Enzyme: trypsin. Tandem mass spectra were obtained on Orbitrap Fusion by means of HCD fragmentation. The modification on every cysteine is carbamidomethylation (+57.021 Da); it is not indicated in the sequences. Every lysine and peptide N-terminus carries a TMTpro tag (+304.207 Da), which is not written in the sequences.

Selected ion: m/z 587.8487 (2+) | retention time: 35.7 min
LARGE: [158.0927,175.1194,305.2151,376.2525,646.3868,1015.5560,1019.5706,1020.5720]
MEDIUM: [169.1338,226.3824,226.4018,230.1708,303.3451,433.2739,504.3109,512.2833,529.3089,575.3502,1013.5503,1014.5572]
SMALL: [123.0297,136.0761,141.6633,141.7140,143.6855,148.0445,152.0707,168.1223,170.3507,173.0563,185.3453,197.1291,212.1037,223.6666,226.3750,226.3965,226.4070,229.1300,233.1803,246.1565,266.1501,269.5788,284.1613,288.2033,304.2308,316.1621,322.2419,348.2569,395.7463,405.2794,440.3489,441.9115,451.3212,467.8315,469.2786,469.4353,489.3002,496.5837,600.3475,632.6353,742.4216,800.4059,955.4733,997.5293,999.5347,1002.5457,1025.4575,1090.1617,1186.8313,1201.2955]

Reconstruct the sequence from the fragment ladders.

A precursor at m/z 587.8487 with charge 2+ means a neutral mass of 1173.683 Da.

y fragments, read from the C-terminus, starting with one water and one proton (19.018):
y1 175.1194: +156.1016 = R
y2 246.1565: +71.0371 = A
y 529.3089: +283.1524 = a gap, left open
y 600.3475: +71.0386 = A
y 742.4216: +142.0741 = a gap consistent with A + A
Gap from the last y ion to MH+: 432.27 = Q with the terminal +304.21

In the b series, reading runs from the N-terminus and begins at a proton (1.007):
b1 433.2739: +432.2666 = Q with the terminal +304.21
b2 504.3109: +71.0370 = A
b3 575.3502: +71.0393 = A
b4 646.3868: +71.0366 = A

The steps fix QAAA(283.1524 Da)AR, where a mass stands for residues that they leave open.

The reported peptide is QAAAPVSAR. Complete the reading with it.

Gap 283.1524 -> PVS (283.153)
The whole peptide comes to 1173.679 Da, against 1173.683 measured.

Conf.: 98%
Fragment annotation:
y1-17	158.0927
y1	175.1194
y2-17	229.1300
y2	246.1565
internal PVS-18	266.1501
internal PVS	284.1613
tag ion	305.2151
y3-17	316.1621
a1	405.2794
b1	433.2739
b2	504.3109
y5-17	512.2833
y5	529.3089
b3	575.3502
y6	600.3475
b4	646.3868
y8	742.4216